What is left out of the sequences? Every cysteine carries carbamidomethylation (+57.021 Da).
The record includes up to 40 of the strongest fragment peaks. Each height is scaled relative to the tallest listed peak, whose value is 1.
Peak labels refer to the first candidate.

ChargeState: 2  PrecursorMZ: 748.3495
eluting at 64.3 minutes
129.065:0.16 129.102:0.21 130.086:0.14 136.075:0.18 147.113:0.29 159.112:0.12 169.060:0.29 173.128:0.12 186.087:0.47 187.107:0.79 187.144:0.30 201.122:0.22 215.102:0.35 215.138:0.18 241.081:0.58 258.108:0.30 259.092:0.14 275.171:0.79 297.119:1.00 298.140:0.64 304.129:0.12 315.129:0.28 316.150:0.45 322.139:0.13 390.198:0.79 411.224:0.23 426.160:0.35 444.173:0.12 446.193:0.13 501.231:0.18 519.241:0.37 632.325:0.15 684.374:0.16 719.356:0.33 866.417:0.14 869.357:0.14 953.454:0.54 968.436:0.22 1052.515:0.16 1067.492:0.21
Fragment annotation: 147.11 is y1 +K, 275.17 is y3 +GA, 390.20 is y4 +N[+0.9840], 519.24 is y5 +E, 632.33 is y6 +I, 719.36 is y7 +S, 866.42 is y8 +F, 953.45 is y9 +S, 1052.52 is y10 +V, 315.13 is b3 +EGQ, 444.17 is b4 +E, 129.10 is y1-H2O, 130.09 is y1-NH3, 201.12 is y2-NH3, 501.23 is y5-H2O, 169.06 is b2-H2O, 297.12 is b3-H2O, 426.16 is b4-H2O, 129.07 is GA internal, 159.11 is VS-CO internal, 186.09 is GQ internal, 187.11 is VS internal, 258.11 is QE internal, 298.14 is EVS-H2O internal, 304.13 is SFS-H2O internal, 316.15 is EVS internal, 322.14 is SFS internal
Rank 1: EGQEVSFSIEN[+0.9840]GAK [0.99]
Bond coverage: 10 of 13
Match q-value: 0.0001

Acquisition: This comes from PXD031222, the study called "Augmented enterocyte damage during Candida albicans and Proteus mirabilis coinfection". The study covers Candida albicans and Proteus mirabilis HI4320. Sample conditions: strain: HI4320; medium: KBM cell culture medium; treatment: none (unconditioned medium); time: 5 h. Digestion: trypsin. Spectra from Q Exactive HF.